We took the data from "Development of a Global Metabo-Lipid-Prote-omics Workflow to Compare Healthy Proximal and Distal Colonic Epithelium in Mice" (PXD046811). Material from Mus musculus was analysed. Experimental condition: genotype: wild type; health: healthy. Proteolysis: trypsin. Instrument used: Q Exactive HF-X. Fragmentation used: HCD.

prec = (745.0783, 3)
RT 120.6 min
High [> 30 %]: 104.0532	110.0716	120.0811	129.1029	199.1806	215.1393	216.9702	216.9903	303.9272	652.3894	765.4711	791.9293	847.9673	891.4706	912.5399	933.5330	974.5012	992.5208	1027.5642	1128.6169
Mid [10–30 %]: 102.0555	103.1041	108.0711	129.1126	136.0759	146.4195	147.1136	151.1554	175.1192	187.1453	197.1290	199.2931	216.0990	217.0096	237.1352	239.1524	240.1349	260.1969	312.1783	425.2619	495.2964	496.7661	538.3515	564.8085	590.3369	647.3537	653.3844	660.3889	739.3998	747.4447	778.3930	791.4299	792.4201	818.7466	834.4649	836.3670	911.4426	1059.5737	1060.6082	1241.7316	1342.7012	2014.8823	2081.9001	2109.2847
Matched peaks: 104.0532 M immonium | 110.0716 H immonium | 120.0811 b2-18^2 | 129.1126 R immonium | 175.1192 y1 | 187.1453 int. LT-28 | 197.1290 int. LT-18 | 215.1393 int. LT | 216.0990 int. QS | 239.1524 b2-18 | 240.1349 b2-17 | 312.1783 y2 | 425.2619 y3 | 496.7661 b9^2 | 538.3515 y4 | 564.8085 y9^2 | 590.3369 b5 | 647.3537 b6 | 652.3894 y5 | 739.3998 precursor-17^3 | 765.4711 y6 | 778.3930 b7 | 791.4299 b14^2 | 791.9293 b14^2 M+1 | 891.4706 b8 | 912.5399 y7 | 974.5012 b9-18 | 992.5208 b9 | 1027.5642 y8 | 1128.6169 y9
Likeliest peptide: KQSFVGMLTITDFINILHR
Confidence: 0.99
Modified residues: none
Elemental formula: C102H165N27O27S
Intensity explained: 53%
Bonds covered: 14 of 18
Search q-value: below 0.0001
Residues the ladder does not order: K1-V5